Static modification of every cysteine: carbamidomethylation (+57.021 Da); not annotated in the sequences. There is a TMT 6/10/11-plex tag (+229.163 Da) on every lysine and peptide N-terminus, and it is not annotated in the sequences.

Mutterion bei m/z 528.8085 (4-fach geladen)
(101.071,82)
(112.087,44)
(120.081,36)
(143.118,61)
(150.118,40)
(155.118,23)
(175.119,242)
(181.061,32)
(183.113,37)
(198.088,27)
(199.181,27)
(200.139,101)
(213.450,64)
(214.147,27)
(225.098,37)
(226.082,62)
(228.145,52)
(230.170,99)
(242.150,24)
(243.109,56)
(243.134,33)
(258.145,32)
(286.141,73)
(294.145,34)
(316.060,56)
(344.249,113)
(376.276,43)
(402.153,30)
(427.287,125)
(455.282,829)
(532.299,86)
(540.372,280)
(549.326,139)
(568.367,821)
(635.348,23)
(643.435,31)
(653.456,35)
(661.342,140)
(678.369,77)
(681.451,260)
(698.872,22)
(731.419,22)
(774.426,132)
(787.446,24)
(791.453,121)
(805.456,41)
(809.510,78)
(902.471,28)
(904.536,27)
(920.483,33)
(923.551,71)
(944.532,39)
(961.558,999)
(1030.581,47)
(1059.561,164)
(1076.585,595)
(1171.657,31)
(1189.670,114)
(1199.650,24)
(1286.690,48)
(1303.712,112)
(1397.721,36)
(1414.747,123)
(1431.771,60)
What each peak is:
  175.119 y1
  549.326 y4
  678.369 y5
  791.453 y6
  904.536 y7
  961.558 y8
  1076.585 y9
  1189.670 y10
  1303.712 y11
  1431.771 y12
  455.282 b2
  568.367 b3
  681.451 b4
  809.510 b5
  923.551 b6
  532.299 y4-NH3
  661.342 y5-NH3
  774.426 y6-NH3
  944.532 y8-NH3
  1059.561 y9-NH3
  1171.657 y10-H2O
  1286.690 y11-NH3
  1414.747 y12-NH3
  427.287 a2
  540.372 a3
  653.456 a4
  242.150 int QL
  243.109 int QN
  243.134 int IE
  286.141 int IN[Deamidated]G
  101.071 imm(Q)
  112.087 imm(R-NH3)
  120.081 imm(F)
  230.170 whole tag
Assignment: PQLLQNIN[Deamidated]GIIEAFRR
Posterior probability: 0.99
Competing matches: n/a
PTMs: deamidation on N8 | Elemental formula: C92[13C]4H159N26[15N]O26 | Theoretical neutral mass: 2111.2054 Da | Mass error: -0.2 ppm | Bonds covered: 12 of 15 | Protein match: Cornulin (CRNN, Q9UBG3) | Species: Homo sapiens | Residues the ladder does not order: P1-Q2, A13-R15

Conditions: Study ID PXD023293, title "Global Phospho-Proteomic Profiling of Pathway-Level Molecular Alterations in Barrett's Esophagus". Species: Homo sapiens. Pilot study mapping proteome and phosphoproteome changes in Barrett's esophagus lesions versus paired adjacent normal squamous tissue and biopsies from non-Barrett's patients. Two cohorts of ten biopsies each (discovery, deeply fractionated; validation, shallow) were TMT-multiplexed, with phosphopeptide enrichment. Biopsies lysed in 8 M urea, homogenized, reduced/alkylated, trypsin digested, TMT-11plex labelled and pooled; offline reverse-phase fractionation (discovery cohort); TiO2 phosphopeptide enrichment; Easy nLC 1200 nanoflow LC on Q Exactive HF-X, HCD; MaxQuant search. Digestion enzyme: trypsin. Spectra from Q Exactive HF-X. Charge deconvolution was applied to those fragments whose charge was readable.